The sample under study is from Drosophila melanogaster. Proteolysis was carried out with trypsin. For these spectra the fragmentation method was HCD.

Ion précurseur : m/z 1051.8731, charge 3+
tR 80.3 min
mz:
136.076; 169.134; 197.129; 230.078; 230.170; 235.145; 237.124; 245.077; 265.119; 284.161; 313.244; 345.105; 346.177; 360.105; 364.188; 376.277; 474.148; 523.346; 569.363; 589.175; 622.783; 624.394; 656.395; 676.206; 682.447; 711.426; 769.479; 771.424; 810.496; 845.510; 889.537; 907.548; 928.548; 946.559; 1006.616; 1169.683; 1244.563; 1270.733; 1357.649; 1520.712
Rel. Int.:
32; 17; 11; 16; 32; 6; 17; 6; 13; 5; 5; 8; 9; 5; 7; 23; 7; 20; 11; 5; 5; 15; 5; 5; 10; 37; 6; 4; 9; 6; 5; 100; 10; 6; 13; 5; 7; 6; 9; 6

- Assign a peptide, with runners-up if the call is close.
  NDDEDSPNK(+229.16)LYTYVTYVPVSTFK(+229.16)
Match confidence: confident
Not ruled out: none

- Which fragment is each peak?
  376.277,y1
523.346,y2
624.394,y3
711.426,y4
810.496,y5
907.548,y6
1006.616,y7
1169.683,y8
1270.733,y9
230.078,b2
345.105,b3
474.148,b4
589.175,b5
676.206,b6
1244.563,b9
622.783,b9^2
1357.649,b10
1520.712,b11
889.537,y6-18
169.134,VP-28 internal
197.129,VP internal
237.124,YT-28 internal
245.077,DE internal
265.119,YT internal
284.161,PVS internal
346.177,TYV-18 internal
360.105,DDE internal
364.188,TYV internal
569.363,PNK(+229.16) internal
656.395,SPNK(+229.16) internal
682.447,PNK(+229.16)L internal
845.510,PNK(+229.16)LY internal
946.559,PNK(+229.16)LYT internal
136.076,immonium Y
230.170,whole tag

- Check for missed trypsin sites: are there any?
  1 (after K9).

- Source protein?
  Large ribosomal subunit protein eL31 (RpL31, Q9V597), residues 90 to 112.

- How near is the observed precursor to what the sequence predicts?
  The error is +0.5 ppm, given a calculated m/z of 1051.8726.